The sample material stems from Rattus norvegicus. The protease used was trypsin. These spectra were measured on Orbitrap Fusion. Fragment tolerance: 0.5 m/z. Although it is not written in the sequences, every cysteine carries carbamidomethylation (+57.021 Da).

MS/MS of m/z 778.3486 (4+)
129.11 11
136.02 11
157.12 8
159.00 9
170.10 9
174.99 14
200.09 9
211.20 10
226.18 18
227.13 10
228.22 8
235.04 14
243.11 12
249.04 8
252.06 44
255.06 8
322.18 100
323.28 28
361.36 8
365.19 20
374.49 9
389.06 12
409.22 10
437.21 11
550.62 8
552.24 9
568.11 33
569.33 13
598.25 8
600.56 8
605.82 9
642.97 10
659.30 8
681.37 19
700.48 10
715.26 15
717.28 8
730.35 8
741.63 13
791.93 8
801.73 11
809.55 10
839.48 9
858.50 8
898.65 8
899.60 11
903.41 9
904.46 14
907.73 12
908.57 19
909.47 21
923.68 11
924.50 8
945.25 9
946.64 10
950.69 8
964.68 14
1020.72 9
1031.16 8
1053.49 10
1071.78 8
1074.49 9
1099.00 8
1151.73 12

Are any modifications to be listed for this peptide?
Nope.

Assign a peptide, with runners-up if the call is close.
HNMCGDTEEEKIRVDIMENQIMDFR
ID confidence: almost certain, 99%

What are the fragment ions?
* 174.99 = y1
* 322.18 = y2
* 437.21 = y3
* 568.11 = y4
* 681.37 = y5
* 252.06 = b2
* 715.26 = b6
* 945.25 = b8
* 964.68 = b16^2
* 730.35 = b18^3
* 1151.73 = b19^2
* 157.12 = y1-18
* 235.04 = b2-17
* 791.93 = b13-18^2
* 1074.49 = b9 or y17-18^2

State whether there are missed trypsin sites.
Missed cleavage count: 2; located after K11 and R13.